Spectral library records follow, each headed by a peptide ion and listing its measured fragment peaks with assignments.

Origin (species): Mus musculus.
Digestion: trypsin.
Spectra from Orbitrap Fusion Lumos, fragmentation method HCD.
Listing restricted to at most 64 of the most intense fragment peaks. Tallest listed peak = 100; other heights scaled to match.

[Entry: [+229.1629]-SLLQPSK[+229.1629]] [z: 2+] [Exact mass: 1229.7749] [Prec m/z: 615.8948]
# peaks
(171.11, 2)
(173.15, 3)
(176.16, 1)
(178.20, 5)
(186.15, 3)
(188.16, 3)
(201.12, 1)
(230.17, 42) = tag ion
(239.07, 2)
(257.08, 6)
(285.07, 5)
(289.21, 7) = a1
(299.19, 1)
(317.20, 28) = b1
(336.08, 2)
(337.23, 2)
(354.09, 4)
(376.28, 27) = y1
(384.28, 1)
(402.23, 2)
(402.29, 14) = a2
(405.24, 3)
(406.24, 3)
(412.28, 3) = b2-H2O
(423.11, 12)
(429.30, 1)
(430.29, 36) = b2
(433.30, 1)
(441.13, 3)
(463.31, 9) = y2
(469.20, 2)
(475.34, 5)
(498.29, 2)
(515.38, 9) = a3
(517.28, 1)
(542.35, 2) = y3-H2O
(543.37, 46) = b3
(560.36, 100) = y3
(560.40, 8)
(576.39, 6)
(586.38, 1)
(606.89, 6) = precursor-H2O 2+
(607.38, 5) = precursor-NH3 2+
(643.43, 14) = a4
(670.41, 8) = y4-H2O
(671.39, 15) = y4-NH3
(671.43, 60) = b4
(673.44, 28)
(688.42, 17) = y4
(694.42, 1)
(724.38, 3)
(801.50, 17) = y5
(855.51, 2) = b6
(873.52, 3)
(914.59, 10) = y6
(1001.62, 11)
(1055.63, 2)
(1056.63, 3)
(1057.65, 1)
(1058.64, 5)
(1072.66, 17)
(1075.67, 26)
(1076.57, 1)
(1076.66, 26)
Match probability: 99%

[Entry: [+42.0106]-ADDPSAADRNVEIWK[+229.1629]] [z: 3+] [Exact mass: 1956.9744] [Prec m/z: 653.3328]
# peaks
(157.10, 6) = int. PS-CO
(159.09, 13) = imm(W)
(167.08, 7) = int. PS-H2O
(178.20, 9)
(185.06, 6)
(185.09, 8) = int. PS
(203.07, 13) = int. DD-CO
(229.08, 19) = b2
(230.17, 28) = tag ion
(231.06, 16) = int. DD
(238.12, 6)
(273.17, 11) = y2-NH3 2+
(344.11, 7) = b3
(356.67, 5)
(376.28, 61) = y1
(392.21, 4)
(470.73, 4)
(499.26, 4) = int. RNVE
(510.18, 4) = b5-H2O
(562.36, 100) = y2
(571.34, 4)
(587.35, 24) = y7 2+
(598.30, 5) = int. PSAADR
(644.86, 11) = y8 2+
(675.44, 41) = y3
(680.38, 25) = y9 2+
(684.34, 5)
(685.33, 8)
(686.36, 4)
(712.34, 16)
(715.90, 31) = y10 2+
(718.41, 4)
(750.41, 7) = y11-H2O 2+
(756.36, 7)
(759.42, 64) = y11 2+
(764.41, 6)
(783.41, 14)
(786.47, 6) = y4-H2O
(798.94, 9) = y12-H2O 2+
(804.48, 26) = y4
(807.94, 84) = y12 2+
(811.41, 7)
(831.49, 4)
(843.40, 13)
(903.55, 7) = y5
(912.45, 18)
(940.45, 41)
(1017.59, 8) = y6
(1025.54, 5)
(1027.45, 4) = a10
(1053.53, 5)
(1055.44, 11) = b10
(1126.51, 7)
(1147.70, 4)
(1148.70, 5)
(1151.71, 5)
(1255.55, 8) = a12
(1257.62, 4)
(1283.55, 20) = b12
(1360.70, 7)
(1363.71, 6)
(1456.75, 6)
(1457.75, 15)
(1460.76, 11)
Match probability: 99%

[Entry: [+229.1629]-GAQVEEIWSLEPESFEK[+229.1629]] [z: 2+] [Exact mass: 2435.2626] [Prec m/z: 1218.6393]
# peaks
(120.08, 4) = imm(F)
(136.08, 5)
(159.09, 4) = imm(W)
(169.10, 7)
(173.13, 4)
(175.12, 4)
(178.19, 3)
(178.20, 11)
(178.20, 75)
(186.15, 5)
(188.16, 3)
(227.10, 3) = int. EP
(230.17, 52) = tag ion
(240.13, 9)
(287.19, 8) = b1
(311.21, 4)
(314.13, 3) = int. PES
(330.23, 9) = a2
(358.23, 14) = b2
(376.28, 41) = y1
(433.30, 24)
(458.29, 13) = a3
(473.33, 3)
(486.29, 44) = b3
(505.32, 15) = y2
(548.32, 10)
(557.36, 12) = a4
(585.36, 21) = b4
(652.39, 14) = y3
(686.40, 10) = a5
(714.40, 41) = b5
(721.41, 3) = y4-H2O
(735.41, 3)
(739.42, 24) = y4
(811.40, 3)
(814.45, 5)
(815.45, 24) = a6
(842.43, 3)
(843.38, 4)
(843.44, 100) = b6
(868.46, 3) = y5
(928.53, 12) = a7
(947.50, 4) = y6-H2O
(955.53, 4)
(956.52, 55) = b7
(965.51, 88) = y6
(1055.52, 3)
(1076.55, 9) = y7-H2O
(1094.56, 20) = y7
(1098.62, 3)
(1114.61, 12) = a8
(1142.60, 18) = b8
(1154.59, 3)
(1201.64, 3) = a9
(1207.64, 11) = y8
(1211.63, 14) = b9-H2O
(1229.64, 18) = b9
(1294.67, 25) = y9
(1324.71, 7) = b10-H2O
(1342.72, 7) = b10
(1462.74, 4) = y10-H2O
(1471.76, 19) = b11
(1480.75, 17) = y10
(1593.83, 5) = y11
Match probability: 99%

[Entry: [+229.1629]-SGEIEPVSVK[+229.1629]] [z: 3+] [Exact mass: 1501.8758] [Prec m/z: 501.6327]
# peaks
(120.08, 2)
(136.08, 3)
(159.11, 5) = int. VS-CO
(169.13, 26) = int. PV-CO
(173.15, 1)
(178.20, 3)
(178.21, 1)
(181.10, 1)
(187.11, 2) = int. VS
(197.13, 7) = int. PV
(209.09, 1)
(230.17, 17) = tag ion
(248.18, 1)
(266.15, 4) = int. PVS-H2O
(284.16, 3) = int. PVS
(285.68, 1)
(289.21, 1) = a1
(317.20, 4) = b1
(331.25, 1)
(341.62, 2)
(359.25, 1) = y1-NH3
(374.22, 6) = b2
(376.28, 50) = y1
(379.75, 2) = y5 2+
(475.27, 19) = a3
(475.34, 21) = y2
(503.27, 99) = b3
(539.34, 1)
(544.37, 2) = y3-H2O
(561.37, 2)
(562.38, 100) = y3
(570.35, 2)
(572.36, 1)
(588.36, 17) = a4
(598.34, 2) = b4-H2O
(615.37, 2)
(616.35, 55) = b4
(643.43, 2) = y4-H2O
(661.44, 19) = y4
(701.40, 2)
(717.40, 24) = a5
(727.38, 5) = b5-H2O
(740.49, 1) = y5-H2O
(744.39, 1)
(745.39, 97) = b5
(758.50, 19) = y5
(842.44, 2) = b6
(1010.53, 2) = b8-H2O
Match probability: 99%

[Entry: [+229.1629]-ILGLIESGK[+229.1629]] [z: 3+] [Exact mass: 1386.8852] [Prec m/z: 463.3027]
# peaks
(171.08, 3)
(178.20, 1)
(178.21, 2)
(181.06, 1)
(199.07, 3)
(215.14, 2) = int. IE-CO
(217.15, 1) = y2 2+
(230.17, 22) = tag ion
(243.13, 2) = int. IE
(260.67, 1) = y3 2+
(307.18, 1)
(315.26, 11) = a1
(343.25, 18) = b1
(376.28, 14) = y1
(428.34, 2) = a2
(433.30, 37) = y2
(456.34, 15) = b2
(469.37, 1)
(485.36, 1) = a3
(502.32, 2) = y3-H2O
(512.36, 1)
(513.36, 100) = b3
(520.33, 44) = y3
(530.31, 1)
(598.45, 32) = a4
(613.35, 2)
(626.44, 76) = b4
(631.36, 13) = y4-H2O
(649.37, 24) = y4
(711.53, 3) = a5
(739.53, 10) = b5
(762.46, 1) = y5
(868.57, 2) = b6
Match probability: 99%

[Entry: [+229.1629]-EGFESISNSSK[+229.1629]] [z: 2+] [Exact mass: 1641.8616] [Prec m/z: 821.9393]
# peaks
(131.60, 3)
(134.52, 3)
(136.08, 5)
(143.45, 3)
(149.93, 3)
(153.82, 3)
(174.16, 8)
(175.12, 10)
(178.20, 100)
(181.06, 6)
(186.15, 4)
(188.16, 4)
(199.18, 5)
(200.16, 4)
(216.18, 4)
(219.65, 4)
(230.17, 78) = tag ion
(239.48, 5)
(248.33, 4)
(248.68, 5)
(259.62, 4)
(261.12, 5)
(267.11, 12)
(268.53, 4)
(294.57, 5)
(312.17, 4)
(329.41, 5)
(331.22, 6) = a1
(343.25, 6)
(348.17, 7)
(359.21, 14) = b1
(367.18, 8)
(376.28, 29) = y1
(377.40, 4)
(414.29, 10)
(416.24, 5) = b2
(461.51, 4)
(463.31, 6) = y2
(502.99, 4)
(535.31, 8) = a3
(542.35, 7)
(543.35, 14)
(550.34, 12) = y3
(563.30, 11) = b3
(692.35, 12) = b4
(751.42, 17) = y5
(779.38, 12) = b5
(780.38, 17)
(805.45, 7)
(813.43, 9) = precursor-NH3 2+
(830.70, 5)
(843.43, 6)
(951.53, 5) = y7
(952.54, 9)
(1081.58, 6)
(1094.54, 5)
(1119.55, 5)
(1285.67, 10)
(1405.92, 5)
(1468.74, 6)
(1471.75, 9)
(1485.75, 14)
(1486.75, 31)
(1489.75, 23)
Match probability: 99%